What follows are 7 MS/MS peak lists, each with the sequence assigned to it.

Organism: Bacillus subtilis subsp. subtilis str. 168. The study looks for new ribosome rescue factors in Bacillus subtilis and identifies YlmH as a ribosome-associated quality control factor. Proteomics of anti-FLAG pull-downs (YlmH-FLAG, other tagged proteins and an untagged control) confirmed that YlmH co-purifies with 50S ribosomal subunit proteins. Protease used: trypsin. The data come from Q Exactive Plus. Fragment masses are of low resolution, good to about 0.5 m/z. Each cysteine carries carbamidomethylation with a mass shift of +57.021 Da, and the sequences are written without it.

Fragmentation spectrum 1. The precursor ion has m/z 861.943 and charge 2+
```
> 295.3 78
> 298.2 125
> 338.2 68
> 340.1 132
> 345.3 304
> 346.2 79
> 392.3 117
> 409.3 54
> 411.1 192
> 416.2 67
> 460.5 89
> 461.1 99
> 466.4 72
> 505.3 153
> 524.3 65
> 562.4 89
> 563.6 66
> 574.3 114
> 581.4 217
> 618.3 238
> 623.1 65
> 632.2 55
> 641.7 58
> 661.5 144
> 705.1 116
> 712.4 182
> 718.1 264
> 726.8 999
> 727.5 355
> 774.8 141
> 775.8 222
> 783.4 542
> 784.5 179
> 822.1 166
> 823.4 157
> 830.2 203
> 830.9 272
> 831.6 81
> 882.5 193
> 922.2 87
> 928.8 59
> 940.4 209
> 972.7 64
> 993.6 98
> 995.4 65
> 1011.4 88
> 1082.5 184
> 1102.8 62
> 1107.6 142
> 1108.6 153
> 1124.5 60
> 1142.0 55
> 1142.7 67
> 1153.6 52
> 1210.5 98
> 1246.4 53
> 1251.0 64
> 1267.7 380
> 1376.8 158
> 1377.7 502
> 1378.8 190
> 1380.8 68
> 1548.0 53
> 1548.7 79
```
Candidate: TGAIIGGASLVAMDQYR, probability 99%
Formula: C74H123N21O24S | Bond coverage: 13 of 16 | Residues the ladder does not order: T1-I4
Identified fragments:
```
> 295.3 78 (unknown)
> 298.2 125 (unknown)
> 338.2 68 (y2)
> 340.1 132 (unknown)
> 345.3 304 (unknown)
> 346.2 79 (unknown)
> 392.3 117 (unknown)
> 409.3 54 (unknown)
> 411.1 192 (unknown)
> 416.2 67 (unknown)
> 460.5 89 (unknown)
> 461.1 99 (unknown)
> 466.4 72 (y3)
> 505.3 153 (unknown)
> 524.3 65 (unknown)
> 562.4 89 (unknown)
> 563.6 66 (unknown)
> 574.3 114 (unknown)
> 581.4 217 (y4)
> 618.3 238 (unknown)
> 623.1 65 (unknown)
> 632.2 55 (unknown)
> 641.7 58 (unknown)
> 661.5 144 (unknown)
> 705.1 116 (unknown)
> 712.4 182 (y5)
> 718.1 264 (unknown)
> 726.8 999 (unknown)
> 727.5 355 (unknown)
> 774.8 141 (unknown)
> 775.8 222 (unknown)
> 783.4 542 (y6)
> 784.5 179 (y6 13C)
> 822.1 166 (unknown)
> 823.4 157 (unknown)
> 830.2 203 (unknown)
> 830.9 272 (unknown)
> 831.6 81 (unknown)
> 882.5 193 (y7)
> 922.2 87 (unknown)
> 928.8 59 (unknown)
> 940.4 209 (unknown)
> 972.7 64 (unknown)
> 993.6 98 (b12-H2O)
> 995.4 65 (y8)
> 1011.4 88 (unknown)
> 1082.5 184 (y9)
> 1102.8 62 (unknown)
> 1107.6 142 (unknown)
> 1108.6 153 (unknown)
> 1124.5 60 (b13-H2O)
> 1142.0 55 (unknown)
> 1142.7 67 (b13)
> 1153.6 52 (y10)
> 1210.5 98 (y11)
> 1246.4 53 (unknown)
> 1251.0 64 (unknown)
> 1267.7 380 (y12)
> 1376.8 158 (unknown)
> 1377.7 502 (unknown)
> 1378.8 190 (unknown)
> 1380.8 68 (y13)
> 1548.0 53 (unknown)
> 1548.7 79 (b16)
```

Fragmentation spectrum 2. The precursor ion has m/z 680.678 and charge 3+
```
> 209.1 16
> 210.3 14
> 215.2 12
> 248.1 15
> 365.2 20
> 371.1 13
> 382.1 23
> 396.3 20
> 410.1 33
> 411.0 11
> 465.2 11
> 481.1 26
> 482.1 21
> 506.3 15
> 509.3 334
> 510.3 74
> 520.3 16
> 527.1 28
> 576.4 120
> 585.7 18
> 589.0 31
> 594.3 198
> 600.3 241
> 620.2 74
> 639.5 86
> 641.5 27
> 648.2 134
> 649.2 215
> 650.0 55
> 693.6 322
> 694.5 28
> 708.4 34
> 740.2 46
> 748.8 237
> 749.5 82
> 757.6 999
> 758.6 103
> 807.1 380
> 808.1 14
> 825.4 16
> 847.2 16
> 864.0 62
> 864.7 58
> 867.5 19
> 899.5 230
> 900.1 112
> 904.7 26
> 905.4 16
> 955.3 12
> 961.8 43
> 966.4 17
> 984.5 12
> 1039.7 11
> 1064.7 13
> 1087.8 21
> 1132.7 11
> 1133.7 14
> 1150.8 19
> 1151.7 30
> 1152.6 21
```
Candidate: EIANVQAQM[Oxidation]DAIHQSIQK, probability 90%
Formula: C85H142N26O30S | Bond coverage: 6 of 17 | Residues the ladder does not order: E1-I2, A7-I12, H13-K18
Identified fragments:
```
> 209.1 16 (unknown)
> 210.3 14 (unknown)
> 215.2 12 (unknown)
> 248.1 15 (unknown)
> 365.2 20 (unknown)
> 371.1 13 (unknown)
> 382.1 23 (unknown)
> 396.3 20 (unknown)
> 410.1 33 (b4-H2O)
> 411.0 11 (b4-H2O 13C)
> 465.2 11 (unknown)
> 481.1 26 (unknown)
> 482.1 21 (unknown)
> 506.3 15 (unknown)
> 509.3 334 (b5-H2O)
> 510.3 74 (unknown)
> 520.3 16 (unknown)
> 527.1 28 (unknown)
> 576.4 120 (y15+++)
> 585.7 18 (unknown)
> 589.0 31 (unknown)
> 594.3 198 (unknown)
> 600.3 241 (y16+++)
> 620.2 74 (unknown)
> 639.5 86 (unknown)
> 641.5 27 (unknown)
> 648.2 134 (unknown)
> 649.2 215 (y11-H2O++ or y11-NH3++)
> 650.0 55 (unknown)
> 693.6 322 (y12++)
> 694.5 28 (unknown)
> 708.4 34 (b7-H2O)
> 740.2 46 (y6)
> 748.8 237 (y13-H2O++ or y13-NH3++)
> 749.5 82 (unknown)
> 757.6 999 (y13++)
> 758.6 103 (unknown)
> 807.1 380 (y14++)
> 808.1 14 (unknown)
> 825.4 16 (unknown)
> 847.2 16 (unknown)
> 864.0 62 (y15++)
> 864.7 58 (unknown)
> 867.5 19 (unknown)
> 899.5 230 (y16++)
> 900.1 112 (unknown)
> 904.7 26 (unknown)
> 905.4 16 (unknown)
> 955.3 12 (unknown)
> 961.8 43 (unknown)
> 966.4 17 (unknown)
> 984.5 12 (unknown)
> 1039.7 11 (unknown)
> 1064.7 13 (unknown)
> 1087.8 21 (unknown)
> 1132.7 11 (unknown)
> 1133.7 14 (unknown)
> 1150.8 19 (unknown)
> 1151.7 30 (unknown)
> 1152.6 21 (unknown)
```

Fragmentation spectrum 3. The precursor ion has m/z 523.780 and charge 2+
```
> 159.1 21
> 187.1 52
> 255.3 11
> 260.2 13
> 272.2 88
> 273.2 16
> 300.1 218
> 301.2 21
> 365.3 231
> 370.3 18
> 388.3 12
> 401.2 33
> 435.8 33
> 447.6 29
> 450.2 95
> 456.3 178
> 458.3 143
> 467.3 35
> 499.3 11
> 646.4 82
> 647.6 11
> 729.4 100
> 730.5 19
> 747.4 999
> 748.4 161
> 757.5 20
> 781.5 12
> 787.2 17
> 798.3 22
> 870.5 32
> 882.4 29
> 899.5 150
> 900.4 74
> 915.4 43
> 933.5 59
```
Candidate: IWTEEQIK, probability 99%
Formula: C48H75N11O15 | Bond coverage: 6 of 7 | Residues the ladder does not order: none
Identified fragments:
```
> 159.1 21 (W immonium)
> 187.1 52 (unknown)
> 255.3 11 (unknown)
> 260.2 13 (y2)
> 272.2 88 (a2)
> 273.2 16 (unknown)
> 300.1 218 (b2)
> 301.2 21 (unknown)
> 365.3 231 (y6-H2O++)
> 370.3 18 (y3-H2O)
> 388.3 12 (y3)
> 401.2 33 (b3)
> 435.8 33 (unknown)
> 447.6 29 (unknown)
> 450.2 95 (unknown)
> 456.3 178 (unknown)
> 458.3 143 (y7-H2O++)
> 467.3 35 (y7++)
> 499.3 11 (y4-H2O)
> 646.4 82 (y5)
> 647.6 11 (unknown)
> 729.4 100 (y6-H2O)
> 730.5 19 (y6-H2O 13C)
> 747.4 999 (y6)
> 748.4 161 (y6 13C)
> 757.5 20 (unknown)
> 781.5 12 (unknown)
> 787.2 17 (unknown)
> 798.3 22 (unknown)
> 870.5 32 (unknown)
> 882.4 29 (b7-H2O)
> 899.5 150 (unknown)
> 900.4 74 (b7)
> 915.4 43 (y7-H2O)
> 933.5 59 (y7)
```

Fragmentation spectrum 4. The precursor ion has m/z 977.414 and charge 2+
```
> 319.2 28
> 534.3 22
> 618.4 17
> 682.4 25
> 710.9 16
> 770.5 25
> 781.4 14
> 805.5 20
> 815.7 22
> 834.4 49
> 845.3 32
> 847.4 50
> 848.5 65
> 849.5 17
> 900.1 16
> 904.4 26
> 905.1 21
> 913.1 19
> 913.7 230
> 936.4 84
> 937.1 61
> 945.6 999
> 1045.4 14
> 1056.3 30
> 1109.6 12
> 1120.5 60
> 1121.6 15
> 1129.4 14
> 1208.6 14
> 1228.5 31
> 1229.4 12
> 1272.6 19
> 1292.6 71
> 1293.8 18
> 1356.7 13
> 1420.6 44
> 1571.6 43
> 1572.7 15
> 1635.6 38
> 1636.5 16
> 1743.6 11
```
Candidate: M[Oxidation]LSADKGDFQYTM[Oxidation]DGDK, probability 99%
Formula: C81H124N20O32S2 | Bond coverage: 7 of 16 | Residues the ladder does not order: M1-L2, S3-D5, G7-D8, F9-Q10, T12-D14, G15-K17
Identified fragments:
```
> 319.2 28 (y3)
> 534.3 22 (b5)
> 618.4 17 (unknown)
> 682.4 25 (y6)
> 710.9 16 (unknown)
> 770.5 25 (unknown)
> 781.4 14 (unknown)
> 805.5 20 (unknown)
> 815.7 22 (unknown)
> 834.4 49 (b8)
> 845.3 32 (y7)
> 847.4 50 (y15++)
> 848.5 65 (unknown)
> 849.5 17 (unknown)
> 900.1 16 (unknown)
> 904.4 26 (unknown)
> 905.1 21 (unknown)
> 913.1 19 (unknown)
> 913.7 230 (unknown)
> 936.4 84 (unknown)
> 937.1 61 (unknown)
> 945.6 999 (unknown)
> 1045.4 14 (unknown)
> 1056.3 30 (unknown)
> 1109.6 12 (unknown)
> 1120.5 60 (y9)
> 1121.6 15 (y9 13C)
> 1129.4 14 (unknown)
> 1208.6 14 (unknown)
> 1228.5 31 (unknown)
> 1229.4 12 (unknown)
> 1272.6 19 (b11)
> 1292.6 71 (y11)
> 1293.8 18 (y11 13C)
> 1356.7 13 (b12-NH3)
> 1420.6 44 (y12)
> 1571.6 43 (unknown)
> 1572.7 15 (unknown)
> 1635.6 38 (b14)
> 1636.5 16 (b14 13C)
> 1743.6 11 (unknown)
```

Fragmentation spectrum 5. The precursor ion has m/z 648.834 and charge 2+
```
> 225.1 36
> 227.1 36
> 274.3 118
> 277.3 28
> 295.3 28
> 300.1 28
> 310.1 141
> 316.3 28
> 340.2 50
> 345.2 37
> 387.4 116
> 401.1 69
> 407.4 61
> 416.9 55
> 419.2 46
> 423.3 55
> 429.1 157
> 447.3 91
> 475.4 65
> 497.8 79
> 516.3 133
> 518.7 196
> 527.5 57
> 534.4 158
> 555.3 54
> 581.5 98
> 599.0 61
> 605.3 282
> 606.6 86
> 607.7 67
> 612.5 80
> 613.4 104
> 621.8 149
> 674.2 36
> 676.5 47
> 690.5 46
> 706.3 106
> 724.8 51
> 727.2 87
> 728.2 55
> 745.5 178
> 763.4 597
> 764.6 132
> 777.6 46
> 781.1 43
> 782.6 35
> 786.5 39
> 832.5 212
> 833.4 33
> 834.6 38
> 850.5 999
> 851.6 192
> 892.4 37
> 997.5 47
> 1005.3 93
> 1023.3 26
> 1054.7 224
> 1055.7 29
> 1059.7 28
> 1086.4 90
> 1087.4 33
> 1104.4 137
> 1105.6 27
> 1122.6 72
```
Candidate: EIGFSGTAM[Oxidation]IVR, probability 99%
Formula: C56H93N15O18S | Bond coverage: 7 of 11 | Residues the ladder does not order: E1-I2, S5-T7, A8-M9
Identified fragments:
```
> 225.1 36 (b2-H2O)
> 227.1 36 (unknown)
> 274.3 118 (y2)
> 277.3 28 (unknown)
> 295.3 28 (unknown)
> 300.1 28 (b3)
> 310.1 141 (unknown)
> 316.3 28 (unknown)
> 340.2 50 (unknown)
> 345.2 37 (unknown)
> 387.4 116 (y3)
> 401.1 69 (unknown)
> 407.4 61 (unknown)
> 416.9 55 (unknown)
> 419.2 46 (unknown)
> 423.3 55 (unknown)
> 429.1 157 (unknown)
> 447.3 91 (b4)
> 475.4 65 (unknown)
> 497.8 79 (unknown)
> 516.3 133 (b5-H2O)
> 518.7 196 (unknown)
> 527.5 57 (unknown)
> 534.4 158 (y4 or b5)
> 555.3 54 (unknown)
> 581.5 98 (unknown)
> 599.0 61 (unknown)
> 605.3 282 (y5)
> 606.6 86 (unknown)
> 607.7 67 (unknown)
> 612.5 80 (unknown)
> 613.4 104 (unknown)
> 621.8 149 (unknown)
> 674.2 36 (unknown)
> 676.5 47 (unknown)
> 690.5 46 (unknown)
> 706.3 106 (unknown)
> 724.8 51 (unknown)
> 727.2 87 (unknown)
> 728.2 55 (unknown)
> 745.5 178 (b8-H2O or y7-H2O)
> 763.4 597 (y7 or b8)
> 764.6 132 (unknown)
> 777.6 46 (unknown)
> 781.1 43 (unknown)
> 782.6 35 (unknown)
> 786.5 39 (unknown)
> 832.5 212 (y8-H2O)
> 833.4 33 (unknown)
> 834.6 38 (unknown)
> 850.5 999 (y8)
> 851.6 192 (y8 13C)
> 892.4 37 (unknown)
> 997.5 47 (y9)
> 1005.3 93 (unknown)
> 1023.3 26 (unknown)
> 1054.7 224 (y10)
> 1055.7 29 (y10 13C)
> 1059.7 28 (unknown)
> 1086.4 90 (unknown)
> 1087.4 33 (unknown)
> 1104.4 137 (unknown)
> 1105.6 27 (unknown)
> 1122.6 72 (b11)
```

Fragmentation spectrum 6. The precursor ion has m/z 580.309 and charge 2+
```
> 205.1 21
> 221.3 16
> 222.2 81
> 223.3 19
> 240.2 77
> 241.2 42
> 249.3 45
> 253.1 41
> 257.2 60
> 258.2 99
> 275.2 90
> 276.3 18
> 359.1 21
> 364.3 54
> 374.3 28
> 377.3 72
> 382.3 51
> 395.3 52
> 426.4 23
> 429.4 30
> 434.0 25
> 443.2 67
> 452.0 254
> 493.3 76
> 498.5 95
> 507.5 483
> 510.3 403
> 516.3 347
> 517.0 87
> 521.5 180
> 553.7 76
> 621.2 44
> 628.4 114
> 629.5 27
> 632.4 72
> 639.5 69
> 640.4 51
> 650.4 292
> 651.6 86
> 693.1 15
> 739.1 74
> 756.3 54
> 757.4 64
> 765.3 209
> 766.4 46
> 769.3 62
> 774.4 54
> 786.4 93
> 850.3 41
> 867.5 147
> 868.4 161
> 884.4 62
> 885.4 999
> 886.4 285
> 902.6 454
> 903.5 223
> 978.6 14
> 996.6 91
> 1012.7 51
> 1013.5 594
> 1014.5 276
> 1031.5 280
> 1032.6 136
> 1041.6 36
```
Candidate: KEHDEFVKK, probability 99%
Formula: C52H82N14O16 | Bond coverage: 8 of 8 | Residues the ladder does not order: none
Identified fragments:
```
> 205.1 21 (unknown)
> 221.3 16 (unknown)
> 222.2 81 (unknown)
> 223.3 19 (unknown)
> 240.2 77 (b2-H2O)
> 241.2 42 (unknown)
> 249.3 45 (unknown)
> 253.1 41 (unknown)
> 257.2 60 (y2-H2O)
> 258.2 99 (b2)
> 275.2 90 (y2)
> 276.3 18 (unknown)
> 359.1 21 (unknown)
> 364.3 54 (unknown)
> 374.3 28 (y3)
> 377.3 72 (b3-H2O)
> 382.3 51 (unknown)
> 395.3 52 (b3)
> 426.4 23 (unknown)
> 429.4 30 (unknown)
> 434.0 25 (unknown)
> 443.2 67 (unknown)
> 452.0 254 (y7++)
> 493.3 76 (b4-NH3)
> 498.5 95 (unknown)
> 507.5 483 (b8++ or y8-H2O++)
> 510.3 403 (b4)
> 516.3 347 (y8++)
> 517.0 87 (unknown)
> 521.5 180 (y4)
> 553.7 76 (unknown)
> 621.2 44 (unknown)
> 628.4 114 (unknown)
> 629.5 27 (unknown)
> 632.4 72 (y5-H2O)
> 639.5 69 (unknown)
> 640.4 51 (unknown)
> 650.4 292 (y5)
> 651.6 86 (y5 13C)
> 693.1 15 (unknown)
> 739.1 74 (unknown)
> 756.3 54 (unknown)
> 757.4 64 (unknown)
> 765.3 209 (y6)
> 766.4 46 (y6 13C)
> 769.3 62 (b6-NH3)
> 774.4 54 (unknown)
> 786.4 93 (b6)
> 850.3 41 (unknown)
> 867.5 147 (b7-H2O)
> 868.4 161 (b7-NH3)
> 884.4 62 (y7-H2O)
> 885.4 999 (b7)
> 886.4 285 (b7 13C)
> 902.6 454 (y7)
> 903.5 223 (y7 13C)
> 978.6 14 (unknown)
> 996.6 91 (unknown)
> 1012.7 51 (unknown)
> 1013.5 594 (b8)
> 1014.5 276 (unknown)
> 1031.5 280 (y8)
> 1032.6 136 (y8 13C)
> 1041.6 36 (unknown)
```

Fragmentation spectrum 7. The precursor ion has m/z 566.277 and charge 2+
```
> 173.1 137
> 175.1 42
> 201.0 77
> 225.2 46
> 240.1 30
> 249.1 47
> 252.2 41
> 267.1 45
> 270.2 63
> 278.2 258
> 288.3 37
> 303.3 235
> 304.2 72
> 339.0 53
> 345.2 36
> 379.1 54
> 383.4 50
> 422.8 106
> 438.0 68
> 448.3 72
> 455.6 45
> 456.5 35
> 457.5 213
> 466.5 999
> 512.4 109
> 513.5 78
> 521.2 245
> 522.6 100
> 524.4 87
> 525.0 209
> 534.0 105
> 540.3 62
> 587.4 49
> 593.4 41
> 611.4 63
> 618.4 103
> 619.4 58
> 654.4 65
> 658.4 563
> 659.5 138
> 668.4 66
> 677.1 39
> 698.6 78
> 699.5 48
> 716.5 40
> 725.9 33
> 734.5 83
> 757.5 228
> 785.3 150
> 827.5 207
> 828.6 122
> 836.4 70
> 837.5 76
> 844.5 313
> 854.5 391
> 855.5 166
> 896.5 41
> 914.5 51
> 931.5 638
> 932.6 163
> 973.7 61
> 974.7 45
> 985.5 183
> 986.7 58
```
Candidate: SLSSVHNEMK, probability 99%
Formula: C46H78N14O17S | Bond coverage: 7 of 9 | Residues the ladder does not order: S1-L2, N7-E8
Identified fragments:
```
> 173.1 137 (unknown)
> 175.1 42 (unknown)
> 201.0 77 (unknown)
> 225.2 46 (unknown)
> 240.1 30 (unknown)
> 249.1 47 (unknown)
> 252.2 41 (unknown)
> 267.1 45 (unknown)
> 270.2 63 (b3-H2O)
> 278.2 258 (y2)
> 288.3 37 (b3)
> 303.3 235 (unknown)
> 304.2 72 (unknown)
> 339.0 53 (unknown)
> 345.2 36 (unknown)
> 379.1 54 (unknown)
> 383.4 50 (unknown)
> 422.8 106 (y7++)
> 438.0 68 (unknown)
> 448.3 72 (unknown)
> 455.6 45 (unknown)
> 456.5 35 (unknown)
> 457.5 213 (y8-H2O++)
> 466.5 999 (y8++)
> 512.4 109 (unknown)
> 513.5 78 (unknown)
> 521.2 245 (y4)
> 522.6 100 (unknown)
> 524.4 87 (unknown)
> 525.0 209 (unknown)
> 534.0 105 (unknown)
> 540.3 62 (unknown)
> 587.4 49 (unknown)
> 593.4 41 (b6-H2O)
> 611.4 63 (b6)
> 618.4 103 (unknown)
> 619.4 58 (unknown)
> 654.4 65 (unknown)
> 658.4 563 (y5)
> 659.5 138 (y5 13C)
> 668.4 66 (unknown)
> 677.1 39 (unknown)
> 698.6 78 (unknown)
> 699.5 48 (unknown)
> 716.5 40 (unknown)
> 725.9 33 (unknown)
> 734.5 83 (unknown)
> 757.5 228 (y6)
> 785.3 150 (unknown)
> 827.5 207 (y7-NH3)
> 828.6 122 (y7-NH3 13C)
> 836.4 70 (b8-H2O)
> 837.5 76 (b8-NH3)
> 844.5 313 (y7)
> 854.5 391 (b8)
> 855.5 166 (b8 13C)
> 896.5 41 (unknown)
> 914.5 51 (y8-NH3)
> 931.5 638 (y8)
> 932.6 163 (y8 13C)
> 973.7 61 (unknown)
> 974.7 45 (unknown)
> 985.5 183 (b9)
> 986.7 58 (unknown)
```